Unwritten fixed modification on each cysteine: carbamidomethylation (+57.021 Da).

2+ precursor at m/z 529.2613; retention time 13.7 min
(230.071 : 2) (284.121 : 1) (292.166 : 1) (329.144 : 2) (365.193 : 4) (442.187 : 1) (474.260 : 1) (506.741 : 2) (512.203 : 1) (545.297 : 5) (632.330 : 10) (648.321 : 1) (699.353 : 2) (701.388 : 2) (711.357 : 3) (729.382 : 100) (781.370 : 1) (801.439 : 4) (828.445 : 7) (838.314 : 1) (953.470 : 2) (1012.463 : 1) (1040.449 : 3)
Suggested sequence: NDVPSAGEIR (0.99)
Calculated monoisotopic mass: 1056.5200 Da; Precursor mass error: -11.3 ppm; Bonds covered: 5 of 9; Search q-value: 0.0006; From protein: NADH dehydrogenase [ubiquinone] iron-sulfur protein 5 (PDIGIT_LOCUS6102, A0A9W4XPW6); Protein's organism: Periconia digitata; Observed mass: 1056.508 Da
Assigned peaks: b2 at 230.07 | b3 at 329.14 | y7++ at 365.19 | int(PSAGE) at 442.19 | y4 at 474.26 | y5 at 545.30 | y6 at 632.33 | y7 at 729.38 | y8 at 828.45

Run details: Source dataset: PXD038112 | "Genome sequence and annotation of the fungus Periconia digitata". This one is from Periconia digitata. Conditions of this sample: strain: Y3 (CNCM I-4278); material: mycelium. The peptides come from proteins digested with trypsin. The peptides were measured on timsTOF Pro.